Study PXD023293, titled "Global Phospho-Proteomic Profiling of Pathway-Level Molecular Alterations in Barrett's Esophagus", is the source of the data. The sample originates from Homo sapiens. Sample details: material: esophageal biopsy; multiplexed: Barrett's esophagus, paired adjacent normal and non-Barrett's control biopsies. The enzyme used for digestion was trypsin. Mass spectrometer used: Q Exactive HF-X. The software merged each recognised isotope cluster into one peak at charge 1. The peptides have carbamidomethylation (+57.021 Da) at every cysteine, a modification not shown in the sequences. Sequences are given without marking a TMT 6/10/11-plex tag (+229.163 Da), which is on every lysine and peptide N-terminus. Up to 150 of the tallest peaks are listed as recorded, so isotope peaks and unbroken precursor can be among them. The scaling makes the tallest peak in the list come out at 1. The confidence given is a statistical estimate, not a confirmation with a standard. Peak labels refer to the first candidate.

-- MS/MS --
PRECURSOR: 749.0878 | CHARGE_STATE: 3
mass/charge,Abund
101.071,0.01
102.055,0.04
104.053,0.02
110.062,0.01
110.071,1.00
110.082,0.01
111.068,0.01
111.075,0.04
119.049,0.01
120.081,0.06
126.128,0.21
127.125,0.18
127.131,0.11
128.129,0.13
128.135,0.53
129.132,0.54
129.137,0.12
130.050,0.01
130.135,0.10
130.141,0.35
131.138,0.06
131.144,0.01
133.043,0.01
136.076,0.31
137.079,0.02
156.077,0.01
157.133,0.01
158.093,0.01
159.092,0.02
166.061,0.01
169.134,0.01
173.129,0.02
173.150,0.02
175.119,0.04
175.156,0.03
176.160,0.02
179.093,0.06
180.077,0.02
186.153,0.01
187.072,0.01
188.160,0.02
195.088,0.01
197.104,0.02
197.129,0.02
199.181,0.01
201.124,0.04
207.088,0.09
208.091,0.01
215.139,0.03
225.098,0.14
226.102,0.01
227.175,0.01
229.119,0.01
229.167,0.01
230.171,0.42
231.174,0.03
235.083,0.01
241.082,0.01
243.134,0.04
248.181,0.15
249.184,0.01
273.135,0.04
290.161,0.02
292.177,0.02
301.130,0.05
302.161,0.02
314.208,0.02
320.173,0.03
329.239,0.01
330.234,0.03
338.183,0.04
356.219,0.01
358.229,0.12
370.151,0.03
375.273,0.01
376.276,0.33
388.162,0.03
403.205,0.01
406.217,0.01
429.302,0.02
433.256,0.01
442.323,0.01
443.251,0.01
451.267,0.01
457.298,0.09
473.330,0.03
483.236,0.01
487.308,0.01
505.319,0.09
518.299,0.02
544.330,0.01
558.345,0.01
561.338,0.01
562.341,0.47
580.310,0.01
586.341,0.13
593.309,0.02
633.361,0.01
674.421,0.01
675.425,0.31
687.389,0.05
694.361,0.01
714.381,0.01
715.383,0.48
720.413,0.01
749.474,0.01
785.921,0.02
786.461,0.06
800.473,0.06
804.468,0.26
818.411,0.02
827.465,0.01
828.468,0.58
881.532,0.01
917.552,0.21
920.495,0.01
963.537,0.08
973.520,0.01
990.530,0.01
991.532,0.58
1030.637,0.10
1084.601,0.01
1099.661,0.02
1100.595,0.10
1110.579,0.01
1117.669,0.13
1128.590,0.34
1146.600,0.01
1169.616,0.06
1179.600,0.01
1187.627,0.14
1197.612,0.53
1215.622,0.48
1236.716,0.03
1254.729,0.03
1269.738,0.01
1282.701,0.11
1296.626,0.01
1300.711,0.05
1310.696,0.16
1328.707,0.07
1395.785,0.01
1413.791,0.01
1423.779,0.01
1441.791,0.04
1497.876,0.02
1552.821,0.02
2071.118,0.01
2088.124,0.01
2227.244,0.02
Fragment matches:
101.071  Q immonium
102.055  E immonium
110.071  H immonium
111.075  H immonium 13C
126.128  tag reporter
127.125  tag reporter
127.131  tag reporter
128.129  tag reporter
128.135  tag reporter
129.132  tag reporter
129.137  tag reporter
130.135  tag reporter
130.141  tag reporter
131.138  tag reporter
131.144  tag reporter
136.076  Y immonium
137.079  Y immonium 13C
173.129  internal SL-28
187.072  internal GE
197.104  internal HS-28
199.181  internal LL-28
201.124  internal SL
207.088  internal HS-18
208.091  internal HS-18 13C
215.139  internal EL-28
225.098  internal HS
226.102  internal HS 13C
227.175  internal LL
229.119  internal VE
230.171  whole tag
231.174  whole tag 13C
243.134  internal EL
273.135  internal YH-28
301.130  internal YH
314.208  internal SLL
320.173  internal HSL-18
330.234  a1
338.183  internal HSL
356.219  internal LLE
358.229  b1
370.151  internal YHS-18
376.276  y1
388.162  internal YHS
429.302  a2
443.251  internal SLLE
451.267  internal HSLL
457.298  b2
487.308  y2-18
505.319  y2
544.330  y3-18
558.345  a3
562.341  y3
586.341  b3
675.425  y4
687.389  a4
715.383  b4
785.921  b11^2
786.461  y5-18
800.473  a5
804.468  y5
828.468  b5
917.552  y6
963.537  a6
973.520  b6-18
991.532  b6
1030.637  y7
1099.661  y8-18
1100.595  a7
1110.579  b7-18
1117.669  y8
1128.590  b7
1187.627  a8
1197.612  b8-18
1215.622  b8
1236.716  y9-18
1254.729  y9
1300.711  a9
1310.696  b9-18
1328.707  b9
1413.791  a10
1423.779  b10-18
1441.791  b10
1552.821  b11-18
Putative peptide: QVEELYHSLLELGEK
Reliability: very strong
Lower-ranked matches: none in contention
Modified residues: only the fixed ones
Formula: C96[13C]8H167N21[15N]2O31
Theoretical neutral mass: 2244.2407 Da
Precursor mass error: +0.4 ppm
Matched intensity: 90%
Cleavages seen: 14 of 14
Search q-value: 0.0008
Source protein: Spectrin alpha chain, non-erythrocytic 1 (SPTAN1, Q13813)
Position in protein: 1068-1082
Organism: Homo sapiens
Neutral mass: 2244.242 Da
Stretches of unproven order: none